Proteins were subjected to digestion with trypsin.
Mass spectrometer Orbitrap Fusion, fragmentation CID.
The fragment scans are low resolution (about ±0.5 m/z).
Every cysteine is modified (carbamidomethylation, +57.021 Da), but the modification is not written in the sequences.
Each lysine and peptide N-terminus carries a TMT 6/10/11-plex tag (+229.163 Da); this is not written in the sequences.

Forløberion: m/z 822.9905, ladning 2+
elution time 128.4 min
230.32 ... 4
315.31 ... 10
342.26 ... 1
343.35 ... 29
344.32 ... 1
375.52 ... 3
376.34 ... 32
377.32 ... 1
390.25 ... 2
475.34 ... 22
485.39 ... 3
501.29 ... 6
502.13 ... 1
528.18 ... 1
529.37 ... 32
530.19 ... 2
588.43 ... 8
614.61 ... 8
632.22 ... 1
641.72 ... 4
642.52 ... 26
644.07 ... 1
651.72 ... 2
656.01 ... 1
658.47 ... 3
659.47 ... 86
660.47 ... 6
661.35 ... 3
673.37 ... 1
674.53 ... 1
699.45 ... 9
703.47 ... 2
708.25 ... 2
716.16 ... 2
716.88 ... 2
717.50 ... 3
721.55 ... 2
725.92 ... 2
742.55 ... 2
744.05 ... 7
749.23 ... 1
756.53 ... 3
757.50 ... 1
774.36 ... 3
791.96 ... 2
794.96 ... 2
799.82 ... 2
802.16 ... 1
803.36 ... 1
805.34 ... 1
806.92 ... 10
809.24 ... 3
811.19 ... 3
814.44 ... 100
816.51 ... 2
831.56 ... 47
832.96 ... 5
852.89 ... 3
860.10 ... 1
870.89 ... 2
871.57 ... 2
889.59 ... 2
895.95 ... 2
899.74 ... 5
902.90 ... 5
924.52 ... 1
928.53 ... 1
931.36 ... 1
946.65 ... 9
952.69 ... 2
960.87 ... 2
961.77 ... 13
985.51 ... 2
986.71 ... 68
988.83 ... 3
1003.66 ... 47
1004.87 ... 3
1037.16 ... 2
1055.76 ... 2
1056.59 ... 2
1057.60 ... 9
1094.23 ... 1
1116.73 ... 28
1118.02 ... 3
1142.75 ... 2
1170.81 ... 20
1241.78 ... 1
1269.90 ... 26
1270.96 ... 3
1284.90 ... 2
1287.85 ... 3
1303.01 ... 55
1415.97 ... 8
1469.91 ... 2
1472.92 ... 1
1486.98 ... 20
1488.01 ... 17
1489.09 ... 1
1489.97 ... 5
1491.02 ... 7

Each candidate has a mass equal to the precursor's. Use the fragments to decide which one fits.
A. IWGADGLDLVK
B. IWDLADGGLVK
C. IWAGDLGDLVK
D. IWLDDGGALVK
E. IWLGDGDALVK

Answer: E
Looking at matched b and y ions, we get 15 for A, 14 for B, 13 for C, 18 for D and 22 for E.

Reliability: 0.99
Marked peaks: {"376.34": "y1", "475.34": "y2", "588.43": "y3", "659.47": "y4", "831.56": "y6", "946.65": "y7", "1003.66": "y8", "1116.73": "y9", "1303.01": "y10", "343.35": "b1", "529.37": "b2", "642.52": "b3", "699.45": "b4", "871.57": "b6", "986.71": "b7", "1057.60": "b8", "1170.81": "b9", "1269.90": "b10", "756.53": "y5-H2O", "1284.90": "y10-H2O", "315.31": "a1", "501.29": "a2", "614.61": "a3", "377.32": "y1 M+1", "530.19": "b2 M+1", "660.47": "y4 M+1", "1270.96": "b10 M+1"}